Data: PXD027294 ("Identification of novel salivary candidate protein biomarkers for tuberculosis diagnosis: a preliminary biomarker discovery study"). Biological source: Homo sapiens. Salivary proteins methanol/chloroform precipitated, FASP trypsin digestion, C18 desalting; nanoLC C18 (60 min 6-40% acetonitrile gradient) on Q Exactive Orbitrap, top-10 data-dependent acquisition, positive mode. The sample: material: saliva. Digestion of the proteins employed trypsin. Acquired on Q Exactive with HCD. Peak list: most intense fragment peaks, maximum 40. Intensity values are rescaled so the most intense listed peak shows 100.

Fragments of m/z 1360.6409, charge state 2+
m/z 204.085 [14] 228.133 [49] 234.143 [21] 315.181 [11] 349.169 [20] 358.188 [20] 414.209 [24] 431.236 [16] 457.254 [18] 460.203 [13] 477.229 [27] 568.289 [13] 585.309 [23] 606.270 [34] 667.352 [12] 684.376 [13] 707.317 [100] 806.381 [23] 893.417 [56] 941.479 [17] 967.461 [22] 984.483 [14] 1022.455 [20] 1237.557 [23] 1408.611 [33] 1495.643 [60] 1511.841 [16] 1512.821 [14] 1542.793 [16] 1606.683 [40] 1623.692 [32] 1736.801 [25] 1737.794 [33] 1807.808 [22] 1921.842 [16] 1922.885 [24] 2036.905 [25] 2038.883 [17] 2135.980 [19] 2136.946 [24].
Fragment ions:
234.143	y2 +SK
349.169	y3 +D
477.229	y4 +Q
606.270	y5 +E
707.317	y6 +T
806.381	y7 +V
893.417	y8 +S
1022.455	y9 +E
1237.557	y11 +SQ
1408.611	y13 +GN
1495.643	y14 +S
1623.692	y15 +Q
1736.801	y16 +L
1807.808	y17 +A
1921.842	y18 +N
2036.905	y19 +D
2135.980	y20 +V
228.133	b2 +VQ
414.209	b3 +W
585.309	b4 +K(+43.01)
684.376	b5 +V
984.483	b8 +DNA
460.203	y4-NH3
1606.683	y15-NH3
568.289	b4-NH3
667.352	b5-NH3
967.461	b8-NH3
358.188	int WK(+43.01)
457.254	int WK(+43.01)V
1737.794	y16 iso1
Best match: VQWK(+43.01)VDNALQSGNSQESVTEQDSK - fairly confident
Modifications: carbamylation on K4
Theoretical neutral mass: 2719.2685 Da
Explained intensity: 83%
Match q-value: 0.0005